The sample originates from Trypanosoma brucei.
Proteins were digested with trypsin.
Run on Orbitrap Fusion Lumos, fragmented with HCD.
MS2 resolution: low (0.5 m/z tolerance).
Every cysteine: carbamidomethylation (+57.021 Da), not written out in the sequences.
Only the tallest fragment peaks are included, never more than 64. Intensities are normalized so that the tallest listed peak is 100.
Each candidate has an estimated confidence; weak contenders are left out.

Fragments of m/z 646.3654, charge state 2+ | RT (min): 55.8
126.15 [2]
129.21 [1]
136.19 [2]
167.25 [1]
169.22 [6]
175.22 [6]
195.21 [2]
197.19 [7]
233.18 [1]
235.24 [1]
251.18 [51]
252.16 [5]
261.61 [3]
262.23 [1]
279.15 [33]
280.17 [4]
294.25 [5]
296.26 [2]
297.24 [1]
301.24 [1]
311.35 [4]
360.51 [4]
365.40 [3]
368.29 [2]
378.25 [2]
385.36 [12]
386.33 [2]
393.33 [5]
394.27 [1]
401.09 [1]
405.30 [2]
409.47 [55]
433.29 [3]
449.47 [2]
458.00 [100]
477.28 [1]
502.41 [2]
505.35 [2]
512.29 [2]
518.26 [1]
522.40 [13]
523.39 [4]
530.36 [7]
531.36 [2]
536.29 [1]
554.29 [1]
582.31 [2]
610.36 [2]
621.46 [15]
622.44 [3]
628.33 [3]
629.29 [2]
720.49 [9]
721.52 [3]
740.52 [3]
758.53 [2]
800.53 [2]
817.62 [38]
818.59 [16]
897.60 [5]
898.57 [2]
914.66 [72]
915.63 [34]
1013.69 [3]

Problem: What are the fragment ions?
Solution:
175.22,y1 +R
385.36,y3 +PL
522.40,y4 +H
621.46,y5 +V
311.35,y5^2
720.49,y6 +V
817.62,y7 +P
409.47,y7^2
914.66,y8 +P
458.00,y8^2
1013.69,y9 +V
279.15,b2 +DY
378.25,b3 +V
368.29,y3-17
897.60,y8-17
251.18,a2
136.19,immonium Y
386.33,y3 13C
523.39,y4 13C
622.44,y5 13C
721.52,y6 13C
818.59,y7 13C
898.57,y8-17 13C
915.63,y8 13C

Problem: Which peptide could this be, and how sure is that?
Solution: {"DYVPPVVHPLR": "99%"}

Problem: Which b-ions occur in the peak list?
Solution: b2 and b3.